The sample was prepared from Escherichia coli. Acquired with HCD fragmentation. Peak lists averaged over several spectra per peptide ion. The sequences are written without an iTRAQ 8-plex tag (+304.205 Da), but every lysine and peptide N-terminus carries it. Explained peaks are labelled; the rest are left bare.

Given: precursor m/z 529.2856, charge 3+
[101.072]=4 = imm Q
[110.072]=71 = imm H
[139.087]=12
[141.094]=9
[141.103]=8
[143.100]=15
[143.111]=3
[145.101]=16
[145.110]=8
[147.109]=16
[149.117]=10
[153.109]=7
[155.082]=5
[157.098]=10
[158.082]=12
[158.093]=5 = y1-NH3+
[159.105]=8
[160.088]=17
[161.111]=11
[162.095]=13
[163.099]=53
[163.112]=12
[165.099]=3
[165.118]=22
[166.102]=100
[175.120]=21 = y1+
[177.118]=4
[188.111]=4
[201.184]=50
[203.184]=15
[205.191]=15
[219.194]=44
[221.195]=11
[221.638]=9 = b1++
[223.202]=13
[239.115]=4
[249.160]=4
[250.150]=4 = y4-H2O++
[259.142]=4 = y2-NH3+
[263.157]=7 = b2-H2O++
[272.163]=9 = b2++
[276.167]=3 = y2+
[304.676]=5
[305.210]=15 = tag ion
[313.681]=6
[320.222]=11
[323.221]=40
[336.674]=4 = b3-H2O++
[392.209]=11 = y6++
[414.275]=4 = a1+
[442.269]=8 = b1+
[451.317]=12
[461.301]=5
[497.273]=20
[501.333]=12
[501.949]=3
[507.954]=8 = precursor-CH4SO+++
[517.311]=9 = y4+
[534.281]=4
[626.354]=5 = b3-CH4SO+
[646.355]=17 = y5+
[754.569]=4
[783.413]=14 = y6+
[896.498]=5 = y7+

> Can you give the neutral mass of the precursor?
Take the m/z, subtract 1.00728, multiply what remains by 3, and you get 1584.835 Da.

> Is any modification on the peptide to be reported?
Yes; oxidation on M3.

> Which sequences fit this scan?
HTM(ox)IHEQITR
ID confidence: confident

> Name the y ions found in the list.
y1, y2, y4, y5, y6 and y7.